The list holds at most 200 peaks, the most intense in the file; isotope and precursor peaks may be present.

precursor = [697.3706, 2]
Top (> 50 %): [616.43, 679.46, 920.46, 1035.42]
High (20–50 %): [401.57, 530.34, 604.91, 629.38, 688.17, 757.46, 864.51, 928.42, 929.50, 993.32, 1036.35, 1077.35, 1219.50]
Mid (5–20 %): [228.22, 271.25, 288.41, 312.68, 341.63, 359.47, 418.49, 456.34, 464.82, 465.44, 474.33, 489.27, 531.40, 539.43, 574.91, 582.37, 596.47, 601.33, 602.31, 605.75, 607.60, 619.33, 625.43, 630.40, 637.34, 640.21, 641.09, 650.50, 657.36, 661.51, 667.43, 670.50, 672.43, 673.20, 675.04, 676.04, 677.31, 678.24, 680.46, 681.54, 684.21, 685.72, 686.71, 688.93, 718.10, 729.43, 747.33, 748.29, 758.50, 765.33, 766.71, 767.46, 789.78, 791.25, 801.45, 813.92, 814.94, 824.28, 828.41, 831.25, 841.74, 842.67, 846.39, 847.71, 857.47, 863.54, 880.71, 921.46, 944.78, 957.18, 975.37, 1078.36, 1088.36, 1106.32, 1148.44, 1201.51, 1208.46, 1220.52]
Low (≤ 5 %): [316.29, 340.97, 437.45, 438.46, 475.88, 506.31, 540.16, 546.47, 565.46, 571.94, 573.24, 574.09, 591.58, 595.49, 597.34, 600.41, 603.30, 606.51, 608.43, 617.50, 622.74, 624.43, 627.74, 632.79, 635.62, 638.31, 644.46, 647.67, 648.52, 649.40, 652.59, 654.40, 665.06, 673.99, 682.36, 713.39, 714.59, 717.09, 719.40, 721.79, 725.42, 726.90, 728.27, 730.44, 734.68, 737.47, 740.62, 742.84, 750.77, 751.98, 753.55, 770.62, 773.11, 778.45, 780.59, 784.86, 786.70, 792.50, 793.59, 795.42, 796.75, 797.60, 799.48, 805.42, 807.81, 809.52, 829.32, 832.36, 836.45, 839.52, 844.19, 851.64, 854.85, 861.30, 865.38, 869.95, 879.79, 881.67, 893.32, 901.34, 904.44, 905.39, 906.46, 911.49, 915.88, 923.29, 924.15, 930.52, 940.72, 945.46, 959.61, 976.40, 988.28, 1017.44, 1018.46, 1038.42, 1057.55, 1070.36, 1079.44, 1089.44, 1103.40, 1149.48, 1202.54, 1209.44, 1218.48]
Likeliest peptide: GSTIDYQVELIR
Match probability: 99%
Competing matches: none
Formula: C61H100N16O21; Error: +1.3 ppm; Matched intensity: 40%; Cleavages seen: 10 of 11; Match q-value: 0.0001; Observed mass: 1392.727 Da
Ions assigned: 1035.42 y8; 616.43 y10-H2O 2+; 920.46 y7; 688.17 parent-H2O 2+; 530.34 y4; 757.46 y6; 629.38 y5; 1219.50 b11; 1036.35 y8 iso1; 864.51 b8; 993.32 b9; 625.43 y10 2+; 288.41 y2; 921.46 y7 iso1; 846.39 b8-H2O; 637.34 b6; 619.33 b6-H2O; 975.37 b9-H2O; 1148.44 y9; 456.34 b5-H2O; 1201.51 b11-H2O; 747.33 b7-H2O; 765.33 b7; 758.50 y6 iso1; 574.91 y9 2+; 474.33 b5; 630.40 y5 iso1; 1220.52 b11 iso1; 531.40 y4 iso1; 1149.48 y9 iso1; 865.38 b8 iso1; 638.31 b6 iso1

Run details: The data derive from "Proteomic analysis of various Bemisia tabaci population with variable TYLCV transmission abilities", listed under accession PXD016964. The origin of the sample is Bemisia tabaci. Conditions of this sample: material: whole adult insects; medium: cotton seedlings. Peptides were generated by digestion with trypsin. Spectra from LTQ Orbitrap Velos. Low-resolution MS/MS; allow 0.5 m/z on fragment masses.